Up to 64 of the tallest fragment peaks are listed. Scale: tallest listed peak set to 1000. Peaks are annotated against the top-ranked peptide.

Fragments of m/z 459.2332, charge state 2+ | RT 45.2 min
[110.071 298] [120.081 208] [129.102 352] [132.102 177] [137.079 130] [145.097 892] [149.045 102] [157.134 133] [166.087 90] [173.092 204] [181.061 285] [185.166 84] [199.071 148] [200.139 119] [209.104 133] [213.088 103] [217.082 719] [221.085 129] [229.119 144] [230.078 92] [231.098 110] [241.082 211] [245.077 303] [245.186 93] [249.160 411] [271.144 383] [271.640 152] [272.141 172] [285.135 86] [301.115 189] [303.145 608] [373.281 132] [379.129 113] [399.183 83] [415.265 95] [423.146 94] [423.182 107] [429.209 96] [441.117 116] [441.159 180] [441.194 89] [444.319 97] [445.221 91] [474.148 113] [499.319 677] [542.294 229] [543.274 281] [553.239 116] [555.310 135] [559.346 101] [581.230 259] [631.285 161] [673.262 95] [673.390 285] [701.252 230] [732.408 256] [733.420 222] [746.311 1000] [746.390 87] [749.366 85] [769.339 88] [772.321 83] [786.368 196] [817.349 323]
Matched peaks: 132.102: y1 +L | 245.186: y2 +I | 373.281: y3 +K | 444.319: y4 +A | 559.346: y5 +D | 673.390: y6 +N | 245.077: b2 +DE | 474.148: b4 +ND | 786.368: b7 +AKI | 769.339: b7-NH3 | 217.082: a2
Candidates, best first: {"DENDAKIL": 0.99}
Modifications: none
Elemental formula: C38H64N10O16
Calculated monoisotopic mass: 916.4502 Da
Explained intensity: 17%
Order not fixed by the main ion series: D1-E2

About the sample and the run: Sample species: Homo sapiens. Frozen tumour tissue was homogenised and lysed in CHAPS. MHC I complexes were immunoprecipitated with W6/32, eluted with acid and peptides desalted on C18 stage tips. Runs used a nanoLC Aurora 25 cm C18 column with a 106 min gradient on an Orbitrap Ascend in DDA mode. Note that the peptides were measured with no protease digestion. The measurements were made on Orbitrap Ascend.